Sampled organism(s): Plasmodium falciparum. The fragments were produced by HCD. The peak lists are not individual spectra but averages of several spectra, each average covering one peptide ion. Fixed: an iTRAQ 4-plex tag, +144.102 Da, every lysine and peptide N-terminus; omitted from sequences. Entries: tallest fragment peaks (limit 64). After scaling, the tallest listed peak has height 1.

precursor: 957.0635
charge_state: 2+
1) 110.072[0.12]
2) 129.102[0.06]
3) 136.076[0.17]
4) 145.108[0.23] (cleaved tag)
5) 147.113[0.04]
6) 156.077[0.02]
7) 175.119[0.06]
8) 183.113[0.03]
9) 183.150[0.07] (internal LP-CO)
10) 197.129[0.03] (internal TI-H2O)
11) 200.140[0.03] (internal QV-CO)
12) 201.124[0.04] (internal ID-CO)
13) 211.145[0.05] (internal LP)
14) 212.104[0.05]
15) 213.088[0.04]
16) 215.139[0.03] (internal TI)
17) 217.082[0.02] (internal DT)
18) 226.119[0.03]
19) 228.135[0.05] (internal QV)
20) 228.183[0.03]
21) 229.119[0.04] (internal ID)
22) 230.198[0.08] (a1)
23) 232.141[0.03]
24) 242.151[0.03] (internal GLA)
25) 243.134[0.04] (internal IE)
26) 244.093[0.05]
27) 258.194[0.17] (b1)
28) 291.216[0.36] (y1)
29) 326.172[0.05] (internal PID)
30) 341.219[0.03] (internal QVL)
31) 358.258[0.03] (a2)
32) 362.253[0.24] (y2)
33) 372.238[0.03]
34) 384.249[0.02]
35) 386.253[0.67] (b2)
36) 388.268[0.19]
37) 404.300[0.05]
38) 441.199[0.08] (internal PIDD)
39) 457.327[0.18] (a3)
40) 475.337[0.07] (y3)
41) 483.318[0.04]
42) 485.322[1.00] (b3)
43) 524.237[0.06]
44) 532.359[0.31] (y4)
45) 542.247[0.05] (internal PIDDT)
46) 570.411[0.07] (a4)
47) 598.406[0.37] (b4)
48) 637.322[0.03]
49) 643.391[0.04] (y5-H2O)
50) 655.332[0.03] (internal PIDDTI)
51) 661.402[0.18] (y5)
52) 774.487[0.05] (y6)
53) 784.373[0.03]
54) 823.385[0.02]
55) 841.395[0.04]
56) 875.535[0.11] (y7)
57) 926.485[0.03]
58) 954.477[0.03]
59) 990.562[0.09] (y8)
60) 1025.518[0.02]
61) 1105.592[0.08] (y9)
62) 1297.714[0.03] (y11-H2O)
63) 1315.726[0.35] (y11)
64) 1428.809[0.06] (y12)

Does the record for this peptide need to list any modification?
No, none.

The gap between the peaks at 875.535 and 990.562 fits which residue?
Measured gap 115.027 versus residue mass 115.027: a match to aspartate (D).

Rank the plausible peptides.
IQVLPIDDTIEGLAK
Certainty: 0.99